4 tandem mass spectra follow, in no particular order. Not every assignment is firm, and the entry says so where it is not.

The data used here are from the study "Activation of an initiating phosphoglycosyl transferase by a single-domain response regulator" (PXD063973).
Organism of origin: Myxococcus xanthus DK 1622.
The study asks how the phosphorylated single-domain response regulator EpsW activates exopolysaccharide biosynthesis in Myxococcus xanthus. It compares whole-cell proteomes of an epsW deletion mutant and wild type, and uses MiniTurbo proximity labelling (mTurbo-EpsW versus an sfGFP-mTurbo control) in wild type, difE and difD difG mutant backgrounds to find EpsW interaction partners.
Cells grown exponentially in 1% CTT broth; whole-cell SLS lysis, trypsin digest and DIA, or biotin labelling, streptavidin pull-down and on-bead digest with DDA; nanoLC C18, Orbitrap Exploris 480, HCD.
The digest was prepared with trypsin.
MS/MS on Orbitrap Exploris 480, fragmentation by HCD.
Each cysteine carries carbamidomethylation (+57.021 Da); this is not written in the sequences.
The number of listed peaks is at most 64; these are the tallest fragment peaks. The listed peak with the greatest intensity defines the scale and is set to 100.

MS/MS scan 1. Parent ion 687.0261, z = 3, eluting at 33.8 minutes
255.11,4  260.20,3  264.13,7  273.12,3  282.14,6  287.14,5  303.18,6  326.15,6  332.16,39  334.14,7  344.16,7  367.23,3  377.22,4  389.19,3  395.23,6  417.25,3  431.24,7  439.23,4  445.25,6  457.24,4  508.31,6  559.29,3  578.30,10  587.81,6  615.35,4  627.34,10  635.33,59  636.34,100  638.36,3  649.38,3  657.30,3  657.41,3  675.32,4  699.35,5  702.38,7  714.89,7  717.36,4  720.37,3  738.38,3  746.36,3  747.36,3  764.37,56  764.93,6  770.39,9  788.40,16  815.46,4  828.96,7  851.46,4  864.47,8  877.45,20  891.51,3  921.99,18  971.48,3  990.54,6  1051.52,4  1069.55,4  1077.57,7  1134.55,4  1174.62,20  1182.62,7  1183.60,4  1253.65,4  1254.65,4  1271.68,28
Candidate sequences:
#1 SMLIGGSAAPPSLIEGFQQR [high]
Precursor error: -0.2 ppm | Organism: Myxococcus xanthus | Observed mass: 2058.056 Da | Residues the ladder does not order: S1-L3, S7-A8, Q19-R20
Peaks accounted for: {"PPS-H2O internal": 264.13, "GGSA internal": 273.12, "PPS internal": 282.14, "y2": 303.18, "b3": 332.16, "PPSL internal": 395.23, "a4": 417.25, "y3": 431.24, "y7++": 439.23, "b4": 445.25, "PPSLI internal": 508.31, "b6": 559.29, "y4": 578.30, "y10++": 587.81, "y11-H2O++": 627.34, "y5": 635.33, "y11++": 636.34, "b8-H2O": 699.35, "b8": 717.36, "y6-H2O": 746.36, "y6": 764.37, "b9-H2O": 770.39, "b9": 788.40, "y17++": 864.47, "y7": 877.45, "y8": 990.54, "b12-H2O": 1051.52, "b12": 1069.55, "y9": 1077.57, "y10": 1174.62, "b13": 1182.62, "y11-H2O": 1253.65, "y11-NH3": 1254.65, "y11": 1271.68}

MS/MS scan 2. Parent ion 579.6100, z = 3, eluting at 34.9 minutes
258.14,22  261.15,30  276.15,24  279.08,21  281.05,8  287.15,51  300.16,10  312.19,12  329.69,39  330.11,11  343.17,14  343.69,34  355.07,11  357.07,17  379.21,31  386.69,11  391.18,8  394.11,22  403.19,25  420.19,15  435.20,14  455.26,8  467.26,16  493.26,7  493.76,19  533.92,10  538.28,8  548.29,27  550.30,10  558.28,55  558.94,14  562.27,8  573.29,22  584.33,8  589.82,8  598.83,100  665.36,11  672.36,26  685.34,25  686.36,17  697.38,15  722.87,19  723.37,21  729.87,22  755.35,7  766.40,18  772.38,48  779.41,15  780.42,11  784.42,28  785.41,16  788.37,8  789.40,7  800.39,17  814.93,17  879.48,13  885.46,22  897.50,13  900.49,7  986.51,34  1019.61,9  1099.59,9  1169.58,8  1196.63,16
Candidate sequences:
#1 MM[+15.9949]DFPLTLSHLMER [low]
#2 M[+15.9949]MDFPLTLSHLMER [low]
The doubt is over which residue is modified.
Organism: Myxococcus xanthus | Observed mass: 1735.808 Da
Peaks accounted for, assuming the first: {"b2": 279.08, "PLT internal": 312.19, "b3-CH4SO": 330.11, "y5++": 343.17, "y6++": 386.69, "b3": 394.11, "y3": 435.20, "y8++": 493.76, "y4": 548.29, "y9++": 550.30, "precursor-CH4SO+++": 558.28, "y10-H2O++": 589.82, "y10++": 598.83, "y11++": 672.36, "y5": 685.34, "y12++": 729.87, "y6-NH3": 755.35, "y6": 772.38, "b7-CH4SO": 788.37, "y7": 885.46, "y8": 986.51, "y9": 1099.59, "y10": 1196.63}

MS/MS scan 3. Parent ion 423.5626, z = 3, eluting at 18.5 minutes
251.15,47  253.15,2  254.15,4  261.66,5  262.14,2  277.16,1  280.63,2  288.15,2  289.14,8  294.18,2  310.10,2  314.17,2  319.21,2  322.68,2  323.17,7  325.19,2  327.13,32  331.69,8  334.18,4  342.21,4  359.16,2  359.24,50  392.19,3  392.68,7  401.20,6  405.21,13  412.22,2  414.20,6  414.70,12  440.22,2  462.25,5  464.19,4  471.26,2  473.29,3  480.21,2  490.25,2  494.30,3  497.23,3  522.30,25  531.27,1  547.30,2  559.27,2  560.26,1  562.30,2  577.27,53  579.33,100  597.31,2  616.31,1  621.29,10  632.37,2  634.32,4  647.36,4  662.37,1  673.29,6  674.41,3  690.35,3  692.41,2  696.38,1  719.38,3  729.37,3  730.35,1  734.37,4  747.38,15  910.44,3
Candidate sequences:
#1 LHPNDLGYIAR [high]
Precursor error: -1.1 ppm | Organism: Myxococcus xanthus | Observed mass: 1267.666 Da | Residues the ladder does not order: L1-H2, P3-N4, I9-R11
Peaks accounted for: {"b2": 251.15, "y4++": 261.66, "YI internal": 277.16, "b5-NH3++": 280.63, "b5++": 289.14, "PND internal": 327.13, "LGY internal": 334.18, "y3-NH3": 342.21, "y3": 359.24, "GYIA internal": 405.21, "PNDL internal": 440.22, "b4": 462.25, "HPND internal": 464.19, "PNDLG internal": 497.23, "y4": 522.30, "b5-H2O": 559.27, "y5-NH3": 562.30, "b5": 577.27, "y5": 579.33, "a6": 662.37, "b6": 690.35, "y6": 692.41, "a7": 719.38, "b7-H2O": 729.37, "b7-NH3": 730.35, "b7": 747.38, "b8": 910.44}

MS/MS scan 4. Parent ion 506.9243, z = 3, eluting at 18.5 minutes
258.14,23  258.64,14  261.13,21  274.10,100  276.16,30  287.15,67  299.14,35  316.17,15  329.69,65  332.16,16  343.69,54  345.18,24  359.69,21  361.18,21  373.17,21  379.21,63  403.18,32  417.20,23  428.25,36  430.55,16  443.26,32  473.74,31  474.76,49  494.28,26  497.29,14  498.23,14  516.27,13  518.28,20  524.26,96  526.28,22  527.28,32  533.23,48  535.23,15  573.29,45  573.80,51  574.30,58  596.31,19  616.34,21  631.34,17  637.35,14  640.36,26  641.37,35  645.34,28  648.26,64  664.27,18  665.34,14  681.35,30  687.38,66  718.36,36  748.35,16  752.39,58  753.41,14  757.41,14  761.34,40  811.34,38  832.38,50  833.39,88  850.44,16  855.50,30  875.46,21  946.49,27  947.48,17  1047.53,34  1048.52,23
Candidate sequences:
#1 TGDVVTIDSHGYVR [high]
Precursor error: +2.4 ppm | Organism: Myxococcus xanthus | Observed mass: 1517.751 Da | Residues the ladder does not order: T1-D3, G11-R14
Peaks accounted for: {"b3": 274.10, "y5++": 316.17, "a4": 345.18, "y6++": 359.69, "b4": 373.17, "y7++": 417.20, "y8++": 473.74, "y4": 494.28, "y9++": 524.26, "b6": 573.29, "y10++": 573.80, "y10++ isotope": 574.30, "y5": 631.34, "y6": 718.36, "y7": 833.39, "y8": 946.49, "y9": 1047.53}
Further peaks fit a co-eluting peptide: HGAHLGIALDGDADR, 3+, precursor 506.58. Ions: y3 361.18, b4 403.18, b5 516.27, y6 648.26, b8 757.41, y8 832.38